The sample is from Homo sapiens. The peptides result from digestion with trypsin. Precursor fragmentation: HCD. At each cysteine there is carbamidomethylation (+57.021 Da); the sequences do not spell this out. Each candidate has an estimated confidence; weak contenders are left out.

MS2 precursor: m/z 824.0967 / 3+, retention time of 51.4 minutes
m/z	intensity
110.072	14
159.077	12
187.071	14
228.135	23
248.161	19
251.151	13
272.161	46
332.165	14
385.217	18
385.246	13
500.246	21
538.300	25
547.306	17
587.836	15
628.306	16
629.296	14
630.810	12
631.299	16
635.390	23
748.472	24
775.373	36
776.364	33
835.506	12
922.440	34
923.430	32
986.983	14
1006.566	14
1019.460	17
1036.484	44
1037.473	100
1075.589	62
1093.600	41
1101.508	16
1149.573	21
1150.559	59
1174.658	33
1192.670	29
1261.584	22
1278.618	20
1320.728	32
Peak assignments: 110.072 is imm(H) | 159.077 is b2 | 228.135 is int VQ | 248.161 is y2 | 251.151 is int LH | 272.161 is b3 | 385.217 is y3 | 385.246 is b4 | 500.246 is y4 | 538.300 is b11-H2O++ | 547.306 is b11++ | 587.836 is b12-H2O++ | 628.306 is y5 | 630.810 is y10-H2O++ | 631.299 is y10-NH3++ | 635.390 is b6 | 748.472 is b7 | 775.373 is y6 | 835.506 is b8 | 922.440 is y7 | 986.983 is y17++ | 1006.566 is b10 | 1019.460 is y8-H2O | 1037.473 is y8 | 1075.589 is b11-H2O | 1093.600 is b11 | 1150.559 is y9 | 1174.658 is b12-H2O | 1192.670 is b12 | 1261.584 is y10-NH3 | 1278.618 is y10 | 1320.728 is b13
Hits:
  SAIILHLSNGSVQIN(+0.98)FFQDHTK | 0.85
  SAIILHLSNGSVQINFFQ(+0.98)DHTK | 0.10
  SAIILHLSNGSVQ(+0.98)INFFQDHTK | 0.05
Modifications: deamidation on N15 | Formula: C111H172N30O34 | Cleavages seen: 18 of 21 | Protein's organism: Homo sapiens